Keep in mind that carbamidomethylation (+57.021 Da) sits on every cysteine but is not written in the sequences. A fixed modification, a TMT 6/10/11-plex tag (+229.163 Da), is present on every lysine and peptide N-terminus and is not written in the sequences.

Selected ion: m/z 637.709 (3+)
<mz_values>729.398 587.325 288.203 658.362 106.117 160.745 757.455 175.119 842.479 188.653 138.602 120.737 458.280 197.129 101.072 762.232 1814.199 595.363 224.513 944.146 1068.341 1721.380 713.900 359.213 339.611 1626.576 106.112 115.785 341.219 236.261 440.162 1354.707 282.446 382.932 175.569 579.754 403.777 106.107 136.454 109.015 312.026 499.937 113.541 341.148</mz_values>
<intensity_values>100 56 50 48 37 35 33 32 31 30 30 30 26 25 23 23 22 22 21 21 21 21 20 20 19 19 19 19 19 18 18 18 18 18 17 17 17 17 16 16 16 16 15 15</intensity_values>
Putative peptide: EVEAALAQLVQLELR [firm, 99%]
Modifications: only the fixed ones | Calculated mass: 1910.1040 Da | Matched intensity: 39% | Bonds covered: 9 of 14 | From protein: AaRS-interacting multifunctional protein 1 (AIMP1, A1Z7K8) | Protein positions: 79-93 | Species: Drosophila melanogaster | Neutral mass: 1910.105 Da | Order not shown by the fragments: A7-L9, V10-E13
Interpreted peaks:
101.072: immonium Q
175.119: y1
288.203: y2
341.219: int. QLV
359.213: b1
458.280: b2
587.325: b3
658.362: b4
729.398: b5
757.455: y6
842.479: b6

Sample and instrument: In terms of species, the sample is from Drosophila melanogaster. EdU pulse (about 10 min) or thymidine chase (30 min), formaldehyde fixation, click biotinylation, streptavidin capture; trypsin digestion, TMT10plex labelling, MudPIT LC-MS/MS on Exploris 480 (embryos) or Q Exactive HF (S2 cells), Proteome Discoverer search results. Experimental condition: material: whole embryos; time: 3-5 h after egg laying (post-MZT); extract: iPOND streptavidin pull-down of EdU-labelled nascent chromatin; multiplexed conditions: EdU pulse and thymidine chase replicates. The enzyme used for digestion was trypsin. These are HCD spectra.